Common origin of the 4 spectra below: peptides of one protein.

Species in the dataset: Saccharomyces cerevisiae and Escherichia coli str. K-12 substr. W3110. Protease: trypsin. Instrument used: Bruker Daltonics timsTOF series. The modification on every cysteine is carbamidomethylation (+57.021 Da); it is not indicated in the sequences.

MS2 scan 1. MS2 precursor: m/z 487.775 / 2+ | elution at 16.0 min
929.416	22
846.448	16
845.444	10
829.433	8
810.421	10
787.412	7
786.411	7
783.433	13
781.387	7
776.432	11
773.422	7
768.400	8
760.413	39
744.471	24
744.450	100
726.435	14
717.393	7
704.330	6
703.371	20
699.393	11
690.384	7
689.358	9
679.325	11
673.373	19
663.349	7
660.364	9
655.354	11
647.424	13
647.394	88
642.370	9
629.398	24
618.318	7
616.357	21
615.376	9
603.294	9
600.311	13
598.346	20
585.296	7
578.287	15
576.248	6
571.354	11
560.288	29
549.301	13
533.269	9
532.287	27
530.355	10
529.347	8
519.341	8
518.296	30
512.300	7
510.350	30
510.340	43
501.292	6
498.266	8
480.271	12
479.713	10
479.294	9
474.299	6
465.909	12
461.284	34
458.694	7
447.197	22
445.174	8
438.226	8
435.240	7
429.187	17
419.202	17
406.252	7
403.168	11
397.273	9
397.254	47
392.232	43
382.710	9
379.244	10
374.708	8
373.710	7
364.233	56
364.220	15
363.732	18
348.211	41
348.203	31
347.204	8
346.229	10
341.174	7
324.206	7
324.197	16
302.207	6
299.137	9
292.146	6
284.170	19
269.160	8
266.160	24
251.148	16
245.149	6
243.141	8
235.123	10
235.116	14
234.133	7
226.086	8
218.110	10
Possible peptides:
* ETPHLIHK	99%
Fragment assignments: [(266.160, "y(2)-H2O"), (284.170, "y(2)"), (324.206, "y(5)++"), (348.203, "int(PHL)"), (364.220, "y(6)-NH3++"), (364.233, "int(HLI)"), (379.244, "y(3)-H2O"), (397.254, "y(3)"), (447.197, "b(4)-H2O"), (461.284, "int(PHLI)"), (501.292, "int(HLIH)"), (510.340, "y(4)"), (560.288, "b(5)-H2O"), (578.287, "b(5)"), (598.346, "int(PHLIH)"), (647.394, "y(5)"), (673.373, "b(6)-H2O"), (744.450, "y(6)"), (810.421, "b(7)-H2O")]

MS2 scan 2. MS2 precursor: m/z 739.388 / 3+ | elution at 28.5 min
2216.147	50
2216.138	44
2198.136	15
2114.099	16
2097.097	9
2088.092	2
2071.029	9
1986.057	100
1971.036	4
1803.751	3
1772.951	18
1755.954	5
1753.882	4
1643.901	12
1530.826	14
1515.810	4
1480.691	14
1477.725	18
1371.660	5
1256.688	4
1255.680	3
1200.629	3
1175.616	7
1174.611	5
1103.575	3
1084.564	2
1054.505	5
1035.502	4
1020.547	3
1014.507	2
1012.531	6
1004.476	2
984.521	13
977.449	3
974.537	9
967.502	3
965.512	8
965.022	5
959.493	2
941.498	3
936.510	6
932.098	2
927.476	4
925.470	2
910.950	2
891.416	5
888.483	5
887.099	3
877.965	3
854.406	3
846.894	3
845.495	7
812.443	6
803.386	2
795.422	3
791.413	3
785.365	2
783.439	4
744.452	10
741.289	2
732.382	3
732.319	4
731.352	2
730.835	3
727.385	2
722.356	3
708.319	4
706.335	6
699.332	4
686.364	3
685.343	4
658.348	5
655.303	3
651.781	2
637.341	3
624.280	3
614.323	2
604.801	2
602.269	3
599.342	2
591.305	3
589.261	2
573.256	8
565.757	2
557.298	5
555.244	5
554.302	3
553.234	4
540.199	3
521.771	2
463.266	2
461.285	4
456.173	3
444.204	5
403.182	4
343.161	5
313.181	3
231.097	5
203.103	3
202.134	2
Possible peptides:
* TEGGVEIEKVAEETPHLIHK	99%
Fragment assignments: [(203.103, "a(2)"), (231.097, "b(2)"), (343.161, "int(EGGV)"), (444.204, "b(5)"), (461.285, "int(PHLI)"), (521.771, "b(10)++"), (555.244, "b(6)-H2O"), (557.298, "b(11)++"), (573.256, "b(6)"), (637.341, "y(11)++"), (744.452, "y(6)"), (845.495, "y(7)"), (877.965, "y(15)-H2O++"), (925.470, "b(9)-H2O"), (936.510, "y(16)++"), (965.022, "y(17)++"), (974.537, "y(8)"), (984.521, "y(18)-H2O++"), (1103.575, "y(9)"), (1174.611, "y(10)"), (1255.680, "y(11)-H2O"), (1256.688, "y(11)-H2O isotope"), (1371.660, "b(13)"), (1530.826, "y(13)"), (1643.901, "y(14)"), (1755.954, "y(15)-NH3"), (1772.951, "y(15)"), (1986.057, "y(18)"), (2097.097, "y(19)-H2O"), (2216.147, "parent")]

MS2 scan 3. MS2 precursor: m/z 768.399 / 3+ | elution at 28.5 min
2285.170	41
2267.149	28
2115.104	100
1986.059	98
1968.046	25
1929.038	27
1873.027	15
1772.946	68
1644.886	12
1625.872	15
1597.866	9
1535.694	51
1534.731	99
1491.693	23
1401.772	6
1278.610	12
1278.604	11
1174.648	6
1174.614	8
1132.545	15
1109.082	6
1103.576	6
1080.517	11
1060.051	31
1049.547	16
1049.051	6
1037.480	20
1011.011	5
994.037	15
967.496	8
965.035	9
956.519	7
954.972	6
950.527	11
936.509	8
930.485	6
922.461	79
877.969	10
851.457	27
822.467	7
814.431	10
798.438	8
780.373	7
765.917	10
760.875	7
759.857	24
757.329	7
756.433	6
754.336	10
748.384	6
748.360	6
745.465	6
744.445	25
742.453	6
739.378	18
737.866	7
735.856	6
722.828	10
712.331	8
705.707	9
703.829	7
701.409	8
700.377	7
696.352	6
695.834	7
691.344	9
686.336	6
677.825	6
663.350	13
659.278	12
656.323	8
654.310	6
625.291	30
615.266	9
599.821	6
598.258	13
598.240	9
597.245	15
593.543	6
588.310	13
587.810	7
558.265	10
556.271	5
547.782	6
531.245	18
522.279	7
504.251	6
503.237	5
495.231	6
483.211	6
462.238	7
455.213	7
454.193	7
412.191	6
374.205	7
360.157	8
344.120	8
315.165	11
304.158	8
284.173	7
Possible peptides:
* STEGGVEIEKVAEETPHLIHK	99%
Fragment assignments: [(284.173, "y(2)"), (531.245, "b(6)"), (587.810, "y(10)++"), (656.323, "b(13)-H2O++"), (701.409, "y(12)++"), (705.707, "y(19)+++"), (744.445, "y(6)"), (765.917, "y(13)++"), (780.373, "b(15)++"), (822.467, "y(14)++"), (877.969, "y(15)-H2O++"), (936.509, "y(16)++"), (956.519, "y(8)-H2O"), (965.035, "y(17)++"), (1049.051, "y(19)-H2O++"), (1049.547, "y(19)-NH3++"), (1103.576, "y(9)"), (1174.614, "y(10)"), (1401.772, "y(12)"), (1625.872, "y(14)-H2O"), (1772.946, "y(15)"), (1929.038, "y(17)"), (1968.046, "y(18)-H2O"), (1986.059, "y(18)"), (2115.104, "y(19)")]

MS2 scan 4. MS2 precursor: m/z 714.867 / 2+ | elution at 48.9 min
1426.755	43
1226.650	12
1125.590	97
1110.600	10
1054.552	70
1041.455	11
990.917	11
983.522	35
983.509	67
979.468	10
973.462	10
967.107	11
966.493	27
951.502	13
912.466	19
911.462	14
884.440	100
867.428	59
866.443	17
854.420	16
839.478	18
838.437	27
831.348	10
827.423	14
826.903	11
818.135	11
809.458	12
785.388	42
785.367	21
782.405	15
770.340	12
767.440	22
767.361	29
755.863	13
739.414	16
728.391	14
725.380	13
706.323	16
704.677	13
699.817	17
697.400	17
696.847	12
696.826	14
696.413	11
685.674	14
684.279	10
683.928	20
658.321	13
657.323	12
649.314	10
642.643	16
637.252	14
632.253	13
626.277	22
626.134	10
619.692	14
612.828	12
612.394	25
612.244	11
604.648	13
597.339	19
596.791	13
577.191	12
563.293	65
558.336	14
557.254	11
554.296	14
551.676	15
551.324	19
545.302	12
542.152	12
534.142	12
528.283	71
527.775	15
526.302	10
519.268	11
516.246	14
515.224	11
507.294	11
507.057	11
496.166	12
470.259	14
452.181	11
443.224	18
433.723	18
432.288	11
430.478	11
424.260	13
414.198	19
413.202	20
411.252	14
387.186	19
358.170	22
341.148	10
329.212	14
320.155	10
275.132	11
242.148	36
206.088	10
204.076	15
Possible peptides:
* GLTDAAQQVVAAVEG	99%
Fragment assignments: [(387.186, "b(4)"), (545.302, "y(6)"), (657.323, "b(7)"), (767.361, "b(8)-H2O"), (785.388, "b(8)"), (866.443, "b(9)-H2O"), (867.428, "b(9)-NH3"), (884.440, "b(9)"), (966.493, "b(10)-NH3"), (983.522, "b(10)"), (1054.552, "b(11)"), (1125.590, "b(12)")]

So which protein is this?
Succinate--CoA ligase [ADP-forming] subunit beta (sucC, P0A838, Escherichia coli).

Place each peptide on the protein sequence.
STEGGVEIEKVAEETPHLIHK (126-146), TEGGVEIEKVAEETPHLIHK (127-146), ETPHLIHK (139-146), GLTDAAQQVVAAVEG (373-387).

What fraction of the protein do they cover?
36 of the 388 residues, or 9%.